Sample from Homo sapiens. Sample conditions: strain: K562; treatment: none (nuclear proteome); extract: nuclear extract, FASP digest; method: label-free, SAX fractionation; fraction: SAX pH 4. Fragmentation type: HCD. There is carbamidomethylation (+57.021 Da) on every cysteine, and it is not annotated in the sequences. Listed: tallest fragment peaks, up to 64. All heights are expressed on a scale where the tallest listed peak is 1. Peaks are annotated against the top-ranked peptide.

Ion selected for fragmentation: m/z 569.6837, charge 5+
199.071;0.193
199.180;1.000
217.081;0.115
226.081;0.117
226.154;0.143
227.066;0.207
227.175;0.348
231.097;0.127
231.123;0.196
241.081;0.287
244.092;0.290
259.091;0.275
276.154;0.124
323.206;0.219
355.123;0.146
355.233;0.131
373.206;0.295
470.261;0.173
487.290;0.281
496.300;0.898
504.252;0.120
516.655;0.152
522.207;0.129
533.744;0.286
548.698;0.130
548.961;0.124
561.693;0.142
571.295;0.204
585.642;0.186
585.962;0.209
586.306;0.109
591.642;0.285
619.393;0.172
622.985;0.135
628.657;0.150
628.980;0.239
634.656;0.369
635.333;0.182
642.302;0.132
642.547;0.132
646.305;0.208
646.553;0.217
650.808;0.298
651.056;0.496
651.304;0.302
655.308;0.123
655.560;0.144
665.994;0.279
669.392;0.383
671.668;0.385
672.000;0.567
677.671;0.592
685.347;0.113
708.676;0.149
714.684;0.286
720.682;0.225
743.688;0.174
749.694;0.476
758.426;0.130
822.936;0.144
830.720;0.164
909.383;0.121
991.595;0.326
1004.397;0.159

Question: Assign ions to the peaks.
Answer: a2 = 199.180, b2 = 227.175, y2 = 276.154, int(PPK) = 323.206, b3 = 355.233, y3 = 373.206, b4 = 470.261, y9-H2O++ = 487.290, y9++ = 496.300, y15+++ = 591.642, int(PPKPAK) = 619.393, y16+++ = 634.656, y6 = 669.392, y17+++ = 677.671, b6 = 685.347, y18+++ = 720.682, y19+++ = 749.694, y21+++ = 830.720, y9 = 991.595

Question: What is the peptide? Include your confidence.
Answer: LIQDQSEEEEEEEKHPPKPAKPEK
Estimated probability: 0.99
Next best: -